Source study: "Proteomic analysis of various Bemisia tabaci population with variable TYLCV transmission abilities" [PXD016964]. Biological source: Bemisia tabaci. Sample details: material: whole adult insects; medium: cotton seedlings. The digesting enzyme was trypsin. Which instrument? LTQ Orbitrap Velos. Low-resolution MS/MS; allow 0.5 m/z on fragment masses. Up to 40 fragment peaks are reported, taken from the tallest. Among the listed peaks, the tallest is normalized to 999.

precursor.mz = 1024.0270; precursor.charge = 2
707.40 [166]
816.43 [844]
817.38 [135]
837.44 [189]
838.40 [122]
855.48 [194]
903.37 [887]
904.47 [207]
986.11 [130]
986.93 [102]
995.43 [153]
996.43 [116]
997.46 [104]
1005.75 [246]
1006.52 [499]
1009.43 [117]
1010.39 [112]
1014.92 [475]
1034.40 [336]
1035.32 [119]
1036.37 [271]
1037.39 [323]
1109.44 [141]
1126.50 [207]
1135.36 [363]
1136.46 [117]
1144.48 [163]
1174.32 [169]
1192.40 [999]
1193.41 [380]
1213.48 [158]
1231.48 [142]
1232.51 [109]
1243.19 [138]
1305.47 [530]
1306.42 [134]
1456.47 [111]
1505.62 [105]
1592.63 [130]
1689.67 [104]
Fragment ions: {"y8": 816.43, "y9": 903.37, "y10": 1034.40, "y11": 1135.36, "y12": 1192.40, "y13": 1305.47, "y15": 1505.62, "y16": 1592.63, "b9": 855.48, "b12": 1144.48, "b13": 1231.48, "b9-H2O": 837.44, "b11-H2O": 995.43, "b12-H2O": 1126.50, "b13-H2O": 1213.48, "precursor-H2O^2": 1014.92, "y8+i": 817.38, "y9+i": 904.47, "y10+i": 1035.32, "y11+i": 1136.46, "y12+i": 1193.41, "b13+i": 1232.51, "y13+i": 1306.42}
Proposed sequence: QVGGLSSLLGTMSPSSSVSPR, fairly high
Formula: C85H147N25O31S; Mass error: -1.0 ppm; Cleavages seen: 8 of 20; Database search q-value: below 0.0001; From protein: Proteasomal ubiquitin receptor ADRM1 homolog (BEMITA_LOCUS9593, A0A9P0AFZ9); Position in protein: 165-185; Organism: Bemisia tabaci; Observed mass: 2046.039 Da; Order not shown by the fragments: Q1-L5, S7-L8, P14-R21